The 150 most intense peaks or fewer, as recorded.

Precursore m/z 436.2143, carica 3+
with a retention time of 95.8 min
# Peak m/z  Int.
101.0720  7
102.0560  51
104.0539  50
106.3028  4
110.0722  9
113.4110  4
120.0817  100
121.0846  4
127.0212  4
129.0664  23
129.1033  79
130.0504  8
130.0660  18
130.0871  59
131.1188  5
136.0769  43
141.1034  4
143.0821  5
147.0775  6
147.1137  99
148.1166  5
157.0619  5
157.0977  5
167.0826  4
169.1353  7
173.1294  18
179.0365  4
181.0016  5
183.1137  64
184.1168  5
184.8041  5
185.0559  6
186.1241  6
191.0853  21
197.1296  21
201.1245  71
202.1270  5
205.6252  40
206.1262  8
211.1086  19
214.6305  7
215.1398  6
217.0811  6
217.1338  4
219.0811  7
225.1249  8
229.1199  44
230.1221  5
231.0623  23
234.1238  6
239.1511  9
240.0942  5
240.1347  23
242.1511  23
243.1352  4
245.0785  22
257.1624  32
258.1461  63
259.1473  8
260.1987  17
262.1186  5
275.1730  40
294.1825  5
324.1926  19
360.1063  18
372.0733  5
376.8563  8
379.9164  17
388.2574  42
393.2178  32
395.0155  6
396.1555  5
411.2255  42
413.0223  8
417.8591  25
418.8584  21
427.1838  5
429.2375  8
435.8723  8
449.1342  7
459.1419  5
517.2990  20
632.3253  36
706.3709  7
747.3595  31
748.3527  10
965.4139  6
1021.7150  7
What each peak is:
147.1137,y1 +K
275.1730,y2 +Q
388.2574,y3 +I
517.2990,y4 +E
632.3253,y5 +D
747.3595,y6 +D
229.1199,b2 +EV
429.2375,b4 +LS
129.1033,y1-18
130.0871,y1-17
257.1624,y2-18
258.1461,y2-17
211.1086,b2-18
324.1926,b3-18
411.2255,b4-18
102.0560,a1
201.1245,a2
191.0853,internal-SM-28
215.1398,internal-EI-28
217.0811,internal-DE-28
219.0811,internal-SM
225.1249,internal-EI-18
231.0623,internal-DD
242.1511,internal-IQ
243.1352,internal-EI
245.0785,internal-DE
360.1063,internal-DDE
449.1342,internal-SMDD
101.0720,imm(Q)
104.0539,imm(M)
148.1166,y1 isotope
202.1270,a2 isotope
230.1221,b2 isotope
259.1473,y2-17 isotope
Best hit: EVLSMDDEIQK
Assignment confidence: 0.99
Chemical formula: C54H91N13O22S | Precursor error: +6.8 ppm | Cleavages seen: 8 of 10 | Organism: Homo sapiens | Measured neutral mass: 1305.621 Da | Order taken from the database: E1-V2, L3-S4

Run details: Origin (species): Homo sapiens. Conditions of this sample: material: colorectal tissue, microdissected cells (FFPE); clinical group: adenoma. Digest: trypsin. How were the ions fragmented? By HCD.